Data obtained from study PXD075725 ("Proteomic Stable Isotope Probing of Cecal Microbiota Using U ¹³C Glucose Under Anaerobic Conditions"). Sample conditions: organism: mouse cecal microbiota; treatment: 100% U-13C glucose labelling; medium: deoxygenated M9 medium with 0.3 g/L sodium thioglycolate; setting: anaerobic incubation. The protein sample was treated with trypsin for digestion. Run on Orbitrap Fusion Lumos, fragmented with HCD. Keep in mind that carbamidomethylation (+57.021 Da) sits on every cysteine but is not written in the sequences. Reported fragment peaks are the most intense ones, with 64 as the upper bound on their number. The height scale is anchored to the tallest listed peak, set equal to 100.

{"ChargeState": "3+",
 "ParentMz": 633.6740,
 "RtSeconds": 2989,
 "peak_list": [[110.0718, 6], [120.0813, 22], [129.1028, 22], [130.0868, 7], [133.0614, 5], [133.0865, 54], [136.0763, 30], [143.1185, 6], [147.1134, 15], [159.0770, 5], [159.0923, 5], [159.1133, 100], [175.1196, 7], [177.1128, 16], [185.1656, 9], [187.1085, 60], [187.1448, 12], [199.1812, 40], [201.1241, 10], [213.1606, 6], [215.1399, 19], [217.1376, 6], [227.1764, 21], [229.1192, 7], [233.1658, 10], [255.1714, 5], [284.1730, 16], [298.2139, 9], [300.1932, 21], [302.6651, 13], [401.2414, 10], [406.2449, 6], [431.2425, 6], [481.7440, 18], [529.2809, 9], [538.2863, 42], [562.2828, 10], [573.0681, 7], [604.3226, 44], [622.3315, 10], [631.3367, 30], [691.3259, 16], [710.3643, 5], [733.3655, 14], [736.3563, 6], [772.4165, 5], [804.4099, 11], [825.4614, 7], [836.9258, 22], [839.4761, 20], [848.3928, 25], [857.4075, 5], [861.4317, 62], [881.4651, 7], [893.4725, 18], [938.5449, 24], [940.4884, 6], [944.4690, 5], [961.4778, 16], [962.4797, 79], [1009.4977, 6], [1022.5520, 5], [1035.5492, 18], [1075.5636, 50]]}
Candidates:
- ILGNRDGLVLDEPANFR (confidence 0.99)
Elemental formula: C83H135N25O26
Calculated mass: 1898.0010 Da
Bond coverage: 8 of 16
Observed mass: 1898.000 Da
Specificity: one end was not made by the enzyme
Peak labels:
120.0813: imm(F)
175.1196: y(1)+
199.1812: a(2)+
227.1764: b(2)+
302.6651: y(5)++
604.3226: y(5)+
733.3655: y(6)+
836.9258: y(15)++
839.4761: b(8)+
848.3928: y(7)+
893.4725: y(16)++
938.5449: b(9)+
961.4778: y(8)+